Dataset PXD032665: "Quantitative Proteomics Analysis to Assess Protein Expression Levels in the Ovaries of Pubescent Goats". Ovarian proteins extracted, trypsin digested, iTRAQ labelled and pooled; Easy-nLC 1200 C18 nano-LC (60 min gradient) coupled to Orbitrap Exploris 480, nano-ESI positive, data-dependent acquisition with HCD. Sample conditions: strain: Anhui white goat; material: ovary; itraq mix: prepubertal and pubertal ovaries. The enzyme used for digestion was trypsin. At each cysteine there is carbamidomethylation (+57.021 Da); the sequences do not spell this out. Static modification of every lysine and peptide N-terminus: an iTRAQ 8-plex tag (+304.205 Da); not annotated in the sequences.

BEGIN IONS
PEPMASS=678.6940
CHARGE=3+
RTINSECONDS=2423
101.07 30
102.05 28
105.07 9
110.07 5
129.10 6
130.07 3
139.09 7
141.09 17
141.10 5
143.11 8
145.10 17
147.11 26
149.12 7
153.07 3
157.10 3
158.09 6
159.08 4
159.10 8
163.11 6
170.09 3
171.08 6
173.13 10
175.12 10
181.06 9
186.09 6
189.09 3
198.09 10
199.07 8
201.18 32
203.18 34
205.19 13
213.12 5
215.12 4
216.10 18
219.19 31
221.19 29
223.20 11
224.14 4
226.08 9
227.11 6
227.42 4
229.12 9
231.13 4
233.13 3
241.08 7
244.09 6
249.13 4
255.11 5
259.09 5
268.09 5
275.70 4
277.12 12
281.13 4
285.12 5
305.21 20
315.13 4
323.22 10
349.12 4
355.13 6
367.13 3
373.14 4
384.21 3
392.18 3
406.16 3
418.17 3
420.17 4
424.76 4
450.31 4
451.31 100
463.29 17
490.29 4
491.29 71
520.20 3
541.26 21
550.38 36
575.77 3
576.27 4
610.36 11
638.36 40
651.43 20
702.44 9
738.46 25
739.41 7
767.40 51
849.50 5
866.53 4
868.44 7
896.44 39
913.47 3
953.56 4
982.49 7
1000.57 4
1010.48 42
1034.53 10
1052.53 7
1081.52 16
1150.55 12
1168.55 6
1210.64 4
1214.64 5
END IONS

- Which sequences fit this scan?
  WFEENASQSTVK
Probability: 99%

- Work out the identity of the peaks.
  101.07  imm. Q
102.05  imm. E
158.09  int NA-CO
159.08  int AS
171.08  int ST-H2O
186.09  int NA
189.09  int ST
198.09  int SQ-H2O
216.10  int SQ
226.08  int EN-H2O
241.08  int EE-H2O
244.09  int EN
259.09  int EE
275.70  y2++
277.12  int FE
305.21  intact tag
315.13  int ENA
355.13  int EEN-H2O
373.14  int EEN
406.16  int FEE
424.76  y5-H2O++
451.31  y1
463.29  a1
491.29  b1
520.20  int FEEN
550.38  y2
610.36  a2
638.36  b2
651.43  y3
738.46  y4
739.41  a3
767.40  b3
849.50  y5-NH3
866.53  y5
868.44  a4
896.44  b4
953.56  y6
982.49  a5
1010.48  b5
1081.52  b6
1150.55  b7-H2O
1168.55  b7

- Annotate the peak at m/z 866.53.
  m/z 866.53 is y5: the last 5 residues (QSTVK), charge 1+.

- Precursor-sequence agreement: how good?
  The expected m/z is 678.6966, making the error -3.8 ppm.